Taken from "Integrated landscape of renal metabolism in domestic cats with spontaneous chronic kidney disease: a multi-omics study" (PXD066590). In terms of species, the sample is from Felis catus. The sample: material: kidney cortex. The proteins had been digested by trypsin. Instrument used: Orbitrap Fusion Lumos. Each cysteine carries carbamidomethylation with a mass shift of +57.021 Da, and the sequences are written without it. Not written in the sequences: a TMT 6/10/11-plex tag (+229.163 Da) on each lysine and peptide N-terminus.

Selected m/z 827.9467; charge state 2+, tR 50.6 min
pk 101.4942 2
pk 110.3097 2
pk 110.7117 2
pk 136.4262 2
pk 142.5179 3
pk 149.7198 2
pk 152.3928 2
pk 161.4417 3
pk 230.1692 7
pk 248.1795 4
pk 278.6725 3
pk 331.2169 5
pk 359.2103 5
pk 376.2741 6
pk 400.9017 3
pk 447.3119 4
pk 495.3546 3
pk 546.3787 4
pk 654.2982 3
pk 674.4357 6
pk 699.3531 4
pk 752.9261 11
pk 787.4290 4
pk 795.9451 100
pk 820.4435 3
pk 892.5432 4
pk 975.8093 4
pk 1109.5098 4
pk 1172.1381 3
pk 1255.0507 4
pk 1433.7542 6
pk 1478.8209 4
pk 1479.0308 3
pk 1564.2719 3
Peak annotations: 230.1692 (tag ion), 331.2169 (a1), 359.2103 (b1), 376.2741 (y1), 447.3119 (y2), 546.3787 (y3), 674.4357 (y4), 699.3531 (b4-CH4SO), 795.9451 (prec-CH4SO++), 892.5432 (y6), 1109.5098 (b7)
Candidate sequences:
#1 EM[+15.9949]EQFAQVAK (prob. 0.99)
Modifications: oxidation on M2
Formula: C67[13C]8H121N15[15N]2O22S
Monoisotopic mass: 1653.8802 Da
Mass error: -0.8 ppm
Share of listed intensity explained: 65%
Cleavages seen: 6 of 9
Protein's organism: Felis catus
Measured neutral mass: 1653.879 Da
Order not shown by the fragments: M2-Q4, F5-A6